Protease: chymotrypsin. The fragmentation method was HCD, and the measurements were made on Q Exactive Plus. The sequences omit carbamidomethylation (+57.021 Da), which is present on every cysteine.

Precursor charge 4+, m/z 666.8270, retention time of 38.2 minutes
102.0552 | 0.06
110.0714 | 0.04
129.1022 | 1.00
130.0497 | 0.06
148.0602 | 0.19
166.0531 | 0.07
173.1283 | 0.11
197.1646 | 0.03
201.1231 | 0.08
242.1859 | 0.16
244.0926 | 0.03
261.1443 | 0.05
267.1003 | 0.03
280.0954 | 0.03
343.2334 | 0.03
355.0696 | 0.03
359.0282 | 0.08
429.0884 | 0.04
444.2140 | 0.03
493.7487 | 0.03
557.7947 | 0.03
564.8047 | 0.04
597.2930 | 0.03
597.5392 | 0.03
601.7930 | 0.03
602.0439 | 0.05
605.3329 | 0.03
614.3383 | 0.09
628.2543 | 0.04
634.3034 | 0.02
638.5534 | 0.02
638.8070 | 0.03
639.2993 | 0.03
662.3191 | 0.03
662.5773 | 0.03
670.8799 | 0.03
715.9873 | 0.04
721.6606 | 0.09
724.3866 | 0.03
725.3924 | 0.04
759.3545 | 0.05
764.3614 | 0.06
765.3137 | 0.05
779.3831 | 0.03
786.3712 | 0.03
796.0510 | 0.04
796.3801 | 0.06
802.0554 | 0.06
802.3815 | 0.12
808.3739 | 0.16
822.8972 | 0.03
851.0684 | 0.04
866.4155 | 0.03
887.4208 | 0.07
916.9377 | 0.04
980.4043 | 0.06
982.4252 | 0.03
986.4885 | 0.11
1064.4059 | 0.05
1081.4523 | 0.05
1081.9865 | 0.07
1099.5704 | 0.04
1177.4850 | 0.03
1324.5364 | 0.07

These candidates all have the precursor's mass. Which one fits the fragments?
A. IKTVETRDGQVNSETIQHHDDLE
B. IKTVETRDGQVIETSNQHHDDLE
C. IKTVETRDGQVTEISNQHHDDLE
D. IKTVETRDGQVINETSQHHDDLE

Pick D, IKTVETRDGQVINETSQHHDDLE.

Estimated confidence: 99%
Annotated peaks:
- 148.0602: y(1)
- 261.1443: y(2)
- 628.2543: y(5)
- 765.3137: y(6)
- 980.4043: y(8)
- 1081.4523: y(9)
- 1324.5364: y(11)
- 808.3739: y(21)^3
- 851.0684: y(22)^3
- 638.5534: y(22)^4
- 242.1859: b(2)
- 343.2334: b(3)
- 564.8047: b(10)^2
- 614.3383: b(11)^2
- 670.8799: b(12)^2
- 802.0554: b(21)^3
- 130.0497: y(1)-H2O
- 605.3329: b(11)-H2O^2
- 662.3191: p-H2O^4
- 102.0552: E immonium
- 110.0714: H immonium
- 638.8070: y(22)^4 13C